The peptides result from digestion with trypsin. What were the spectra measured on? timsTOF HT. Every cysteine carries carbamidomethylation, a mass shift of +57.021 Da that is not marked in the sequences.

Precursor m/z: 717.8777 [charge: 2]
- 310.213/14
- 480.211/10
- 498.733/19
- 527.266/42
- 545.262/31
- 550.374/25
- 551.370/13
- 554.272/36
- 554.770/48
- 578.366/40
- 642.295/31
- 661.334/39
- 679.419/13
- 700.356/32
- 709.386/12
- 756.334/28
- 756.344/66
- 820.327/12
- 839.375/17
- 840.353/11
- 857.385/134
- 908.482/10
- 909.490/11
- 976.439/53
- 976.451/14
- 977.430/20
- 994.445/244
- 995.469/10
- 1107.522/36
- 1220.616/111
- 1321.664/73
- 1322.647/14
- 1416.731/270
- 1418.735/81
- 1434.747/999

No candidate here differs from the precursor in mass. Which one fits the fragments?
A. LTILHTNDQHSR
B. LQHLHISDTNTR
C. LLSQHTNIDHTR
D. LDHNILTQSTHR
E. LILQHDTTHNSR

Pick A, LTILHTNDQHSR. Matched b and y ions by option: 13 for A, 2 for B, 2 for C, 3 for D and 2 for E.

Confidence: firm
Fragment annotation: precursor+ 1434.75, y8+ 994.45, y7+ 857.39, y10+ 1220.62, y11+ 1321.66, y8-H2O+ 976.44, y9++ isotope 554.77, y4+ 527.27, b5+ 578.37, y11++ 661.33, y9+ 1107.52, y9++ 554.27, y5+ 642.30, y9-H2O++ 545.26, y6+ 756.33, a5+ 550.37, y8-NH3+ 977.43, y7-H2O+ 839.38, b3-H2O+ 310.21, b6+ 679.42, y7-NH3+ 840.35, b8+ isotope 909.49, b8+ 908.48